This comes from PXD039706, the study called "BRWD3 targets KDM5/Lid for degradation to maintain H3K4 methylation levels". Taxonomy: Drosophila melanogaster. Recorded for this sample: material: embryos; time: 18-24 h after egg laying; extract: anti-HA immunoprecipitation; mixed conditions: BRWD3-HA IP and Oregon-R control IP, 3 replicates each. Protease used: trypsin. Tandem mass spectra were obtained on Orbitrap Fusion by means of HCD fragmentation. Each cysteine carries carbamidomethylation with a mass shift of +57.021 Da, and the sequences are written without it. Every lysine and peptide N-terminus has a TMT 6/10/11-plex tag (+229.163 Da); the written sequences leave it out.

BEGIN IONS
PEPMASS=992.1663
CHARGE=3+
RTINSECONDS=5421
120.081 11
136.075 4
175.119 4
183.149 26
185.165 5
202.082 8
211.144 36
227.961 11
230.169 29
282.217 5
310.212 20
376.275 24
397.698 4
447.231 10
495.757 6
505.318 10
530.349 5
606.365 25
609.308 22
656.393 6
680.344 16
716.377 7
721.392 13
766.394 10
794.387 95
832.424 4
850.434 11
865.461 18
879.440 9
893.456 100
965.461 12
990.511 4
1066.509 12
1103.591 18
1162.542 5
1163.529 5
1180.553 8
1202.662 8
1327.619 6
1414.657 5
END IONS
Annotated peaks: immonium F = 120.08, immonium Y = 136.08, PL-28 internal = 183.15, NS internal = 202.08, PL internal = 211.14, whole tag = 230.17, VPL internal = 310.21, y1 = 376.28, y2 = 505.32, y3 = 606.37, b3 = 609.31, b4 = 680.34, y4 = 721.39, a5 = 766.39, b5 = 794.39, y5-18 = 832.42, y5 = 850.43, a6 = 865.46, b6 = 893.46, y6 = 965.46, b7 = 990.51, y7 = 1066.51, b8 = 1103.59, y8-18 = 1162.54, y8-17 = 1163.53, y8 = 1180.55, b9 = 1202.66, y9 = 1327.62, y10 = 1414.66
Ranked matches: {"TYDANVPLVLMNSFNTDEDTEK": 0.99}
Elemental formula: C124[13C]8H206N28[15N]2O45S | Calculated mass: 2973.4683 Da | Precursor mass error: +2.9 ppm | Bonds covered: 17 of 21 | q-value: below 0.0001 | Neutral mass: 2973.477 Da